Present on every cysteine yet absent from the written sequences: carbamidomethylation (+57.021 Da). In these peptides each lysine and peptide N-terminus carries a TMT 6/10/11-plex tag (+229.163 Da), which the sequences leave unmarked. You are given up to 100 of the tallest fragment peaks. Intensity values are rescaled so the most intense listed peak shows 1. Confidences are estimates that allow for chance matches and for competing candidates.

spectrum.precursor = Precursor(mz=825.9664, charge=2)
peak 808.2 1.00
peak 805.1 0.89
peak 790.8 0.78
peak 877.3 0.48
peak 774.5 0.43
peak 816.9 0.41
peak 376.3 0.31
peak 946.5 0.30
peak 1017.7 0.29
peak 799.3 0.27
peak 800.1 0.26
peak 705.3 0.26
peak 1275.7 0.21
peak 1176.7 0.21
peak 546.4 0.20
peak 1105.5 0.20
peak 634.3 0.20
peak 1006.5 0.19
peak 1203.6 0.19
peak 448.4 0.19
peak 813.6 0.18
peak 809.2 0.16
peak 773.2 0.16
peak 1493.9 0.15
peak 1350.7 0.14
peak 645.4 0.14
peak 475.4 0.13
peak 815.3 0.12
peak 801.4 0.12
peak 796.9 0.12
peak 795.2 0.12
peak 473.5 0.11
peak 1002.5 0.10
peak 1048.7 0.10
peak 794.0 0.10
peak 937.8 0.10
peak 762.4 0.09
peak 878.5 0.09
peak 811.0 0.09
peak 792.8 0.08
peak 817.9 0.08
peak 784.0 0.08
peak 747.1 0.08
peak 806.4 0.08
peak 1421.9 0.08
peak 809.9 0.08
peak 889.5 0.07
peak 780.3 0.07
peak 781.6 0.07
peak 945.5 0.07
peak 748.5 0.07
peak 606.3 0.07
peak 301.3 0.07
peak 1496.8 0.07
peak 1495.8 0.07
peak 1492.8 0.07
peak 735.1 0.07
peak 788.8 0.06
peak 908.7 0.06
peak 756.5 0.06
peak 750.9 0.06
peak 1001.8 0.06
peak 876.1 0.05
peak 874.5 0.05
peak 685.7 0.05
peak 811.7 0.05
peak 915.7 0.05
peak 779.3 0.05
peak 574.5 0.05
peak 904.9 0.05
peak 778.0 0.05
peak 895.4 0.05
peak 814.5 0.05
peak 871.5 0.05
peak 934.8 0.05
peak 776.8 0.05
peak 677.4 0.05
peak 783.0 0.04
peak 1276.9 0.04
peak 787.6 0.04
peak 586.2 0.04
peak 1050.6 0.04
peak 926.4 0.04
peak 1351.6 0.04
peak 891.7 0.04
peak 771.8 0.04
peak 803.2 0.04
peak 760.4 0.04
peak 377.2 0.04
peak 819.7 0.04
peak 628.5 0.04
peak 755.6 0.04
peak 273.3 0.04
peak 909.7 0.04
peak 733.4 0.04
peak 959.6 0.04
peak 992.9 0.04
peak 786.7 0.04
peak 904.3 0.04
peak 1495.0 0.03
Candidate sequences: {"AFWAGDEVAVK": "99%"}
Formula: C72[13C]8H121N15[15N]2O20; Precursor error: -0.0 ppm; Intensity explained: 41%; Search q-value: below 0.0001; From protein: Mitogen-activated protein kinase kinase kinase 9 (Map3k9, Q3U1V8); Position in protein: 154-164; Measured neutral mass: 1649.918 Da; Residues whose order the peaks leave open: none
Peak labels: {"273.3": "a1", "301.3": "b1", "376.3": "y1", "377.2": "y1 M+1", "448.4": "b2", "475.4": "y2", "546.4": "y3", "606.3": "a3", "628.5": "y4-NH3", "634.3": "b3", "645.4": "y4", "677.4": "a4", "705.3": "b4", "756.5": "y5-H2O", "762.4": "b5", "774.5": "y5", "816.9": "parent-H2O++", "871.5": "y6-H2O", "877.3": "b6", "878.5": "b6 M+1", "889.5": "y6", "946.5": "y7", "1006.5": "b7", "1017.7": "y8", "1105.5": "b8", "1176.7": "b9", "1203.6": "y9", "1275.7": "b10", "1276.9": "b10 M+1", "1350.7": "y10", "1351.6": "y10 M+1"}

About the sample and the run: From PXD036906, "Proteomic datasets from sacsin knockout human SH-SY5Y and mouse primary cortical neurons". The sample derives from Mus musculus. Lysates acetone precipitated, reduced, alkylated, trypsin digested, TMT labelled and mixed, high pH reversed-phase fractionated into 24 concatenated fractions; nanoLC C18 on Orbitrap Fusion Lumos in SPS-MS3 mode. Digestion enzyme: trypsin. Fragmentation was done with CID. MS2 resolution: low (0.5 m/z tolerance).